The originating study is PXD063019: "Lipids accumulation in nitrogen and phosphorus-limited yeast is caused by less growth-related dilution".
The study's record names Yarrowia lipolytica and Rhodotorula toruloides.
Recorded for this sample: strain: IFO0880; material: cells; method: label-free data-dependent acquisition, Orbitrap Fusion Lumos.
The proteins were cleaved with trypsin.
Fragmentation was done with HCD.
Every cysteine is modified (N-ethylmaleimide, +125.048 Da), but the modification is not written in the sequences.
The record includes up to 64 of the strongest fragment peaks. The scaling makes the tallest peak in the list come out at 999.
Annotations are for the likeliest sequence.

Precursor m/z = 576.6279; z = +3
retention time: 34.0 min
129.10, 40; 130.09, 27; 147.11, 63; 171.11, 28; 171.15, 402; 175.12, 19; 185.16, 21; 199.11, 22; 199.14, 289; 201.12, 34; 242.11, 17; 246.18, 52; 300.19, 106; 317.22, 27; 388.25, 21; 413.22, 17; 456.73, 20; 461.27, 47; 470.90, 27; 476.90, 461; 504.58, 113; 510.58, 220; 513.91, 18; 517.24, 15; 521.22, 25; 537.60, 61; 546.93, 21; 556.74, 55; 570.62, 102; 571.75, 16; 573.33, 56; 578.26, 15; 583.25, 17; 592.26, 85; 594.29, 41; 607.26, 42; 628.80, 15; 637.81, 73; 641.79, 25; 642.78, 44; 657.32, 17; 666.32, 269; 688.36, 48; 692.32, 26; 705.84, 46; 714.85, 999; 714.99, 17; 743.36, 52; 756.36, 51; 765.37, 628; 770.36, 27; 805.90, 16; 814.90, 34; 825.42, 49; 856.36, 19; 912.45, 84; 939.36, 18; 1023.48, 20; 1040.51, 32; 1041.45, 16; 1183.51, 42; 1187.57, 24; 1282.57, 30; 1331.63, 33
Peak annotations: y1 +K 147.11, y2 +V 246.18, y3 +A 317.22, y4 +A 388.25, y6 +GQ 573.33, y8 +HD 825.42, y8 2+ 413.22, y9 +S 912.45, y9 2+ 456.73, y11 +FQ 1187.57, y11 2+ 594.29, y12 2+ +S 637.81, y13 +G 1331.63, y13 2+ 666.32, y14 2+ +P 714.85, y14 3+ 476.90, y15 2+ +T 765.37, y15 3+ 510.58, y16 2+ +V 814.90, b2 +VV 199.14, b3 +T 300.19, b7 688.36, b10 +QSH 1040.51, y1-H2O 129.10, y1-NH3 130.09, y12-H2O 2+ 628.80, y13-H2O 2+ 657.32, y14-H2O 2+ 705.84, y15-H2O 2+ 756.36, y16-H2O 2+ 805.90, b10-NH3 1023.48, a2 171.15, precursor-H2O 3+ 570.62, int. AV 171.11, int. TP 199.11, int. VT 201.12, int. PGS 242.11, int. PGSFQ 517.24
Potential peptides: {"VVTPGSFQSHDGQAAVK": "very strong"}
Modified residues: none
Precursor mass error: -1.1 ppm
Matched intensity: 83%
Backbone bonds with an ion: 15 of 16
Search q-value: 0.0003
Measured neutral mass: 1726.862 Da
Order not fixed by the main ion series: G12-Q13